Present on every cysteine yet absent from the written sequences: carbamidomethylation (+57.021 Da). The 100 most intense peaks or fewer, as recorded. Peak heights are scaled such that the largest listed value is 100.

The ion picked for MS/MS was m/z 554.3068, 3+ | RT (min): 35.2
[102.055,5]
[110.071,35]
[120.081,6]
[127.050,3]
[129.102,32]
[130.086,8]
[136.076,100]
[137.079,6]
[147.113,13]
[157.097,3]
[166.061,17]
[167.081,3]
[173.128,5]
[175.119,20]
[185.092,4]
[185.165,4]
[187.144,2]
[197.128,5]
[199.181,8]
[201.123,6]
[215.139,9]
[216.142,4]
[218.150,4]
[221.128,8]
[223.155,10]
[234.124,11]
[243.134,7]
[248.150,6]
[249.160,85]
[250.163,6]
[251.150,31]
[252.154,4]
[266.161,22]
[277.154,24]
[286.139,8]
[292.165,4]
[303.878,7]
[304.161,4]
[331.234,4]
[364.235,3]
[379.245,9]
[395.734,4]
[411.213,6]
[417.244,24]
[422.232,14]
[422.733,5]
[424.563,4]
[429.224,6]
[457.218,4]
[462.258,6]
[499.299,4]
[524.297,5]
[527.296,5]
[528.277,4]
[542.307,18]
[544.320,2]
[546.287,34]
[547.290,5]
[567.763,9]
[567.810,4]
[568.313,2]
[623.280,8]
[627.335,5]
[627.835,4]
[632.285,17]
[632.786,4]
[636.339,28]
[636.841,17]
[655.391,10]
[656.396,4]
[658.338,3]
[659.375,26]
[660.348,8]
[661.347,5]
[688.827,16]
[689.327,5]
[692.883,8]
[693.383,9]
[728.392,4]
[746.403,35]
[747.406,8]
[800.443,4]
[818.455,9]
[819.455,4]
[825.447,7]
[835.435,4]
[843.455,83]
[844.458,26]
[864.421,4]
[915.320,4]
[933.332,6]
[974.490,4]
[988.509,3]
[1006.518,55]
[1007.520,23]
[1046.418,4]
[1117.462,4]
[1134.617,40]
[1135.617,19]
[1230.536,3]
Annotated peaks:
136.076: imm. Y
249.160: a2
843.455: y7
1006.518: y8
1134.617: y9
746.403: y6
110.071: imm. H
546.287: y4
251.150: internal IH
636.339: y10++
659.375: y5
844.458: y7 isotope
277.154: b2
417.244: y3
1007.520: y8 isotope
266.161: internal HK
175.119: y1
1135.617: y9 isotope
542.307: internal IHKY
636.841: y10++ isotope
422.232: y7++
655.391: b5
223.155: internal IH-CO
818.455: b6
215.139: internal LE-CO
693.383: y11++ isotope
379.245: internal IHK
692.883: y11++
747.406: y6 isotope
243.134: internal LE
825.447: y7-H2O
429.224: internal HKY
250.163: a2 isotope
201.123: internal SL
137.079: imm. Y isotope
462.258: y11+++
547.290: y4 isotope
102.055: imm. E
627.335: y10-H2O++
527.296: b4
422.733: y7++ isotope
173.128: internal SL-CO
528.277: y4-H2O
656.396: b5 isotope
819.455: b6 isotope
304.161: y2
728.392: y6-H2O
800.443: b6-H2O
185.092: internal PS
292.165: internal KY
567.810: y9++
252.154: internal IH isotope
424.563: y10+++
499.299: a4
627.835: y10-H2O++ isotope
157.097: internal PS-CO
364.235: internal IIH
988.509: y8-H2O
167.081: internal PS-H2O
568.313: y9++ isotope
Top hit: YIIHKYPSLELER
Confidence in the match: 99%
Chemical formula: C78H121N19O21
Matched intensity: 78%
Cleavages seen: 11 of 12
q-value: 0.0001
Protein match: Heterochromatin protein 1-binding protein 3 (HP1BP3, Q5SSJ5)
Measured neutral mass: 1659.899 Da
Residues whose order the peaks leave open: Y1-I2

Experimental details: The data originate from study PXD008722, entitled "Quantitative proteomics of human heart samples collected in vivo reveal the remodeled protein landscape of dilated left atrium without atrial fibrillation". The origin of the sample is Homo sapiens. Sample conditions: material: right atrium biopsy; clinical group: mitral valve regurgitation; fraction: 4. Enzyme: trypsin. Fragmentation: HCD; instrument: Q Exactive.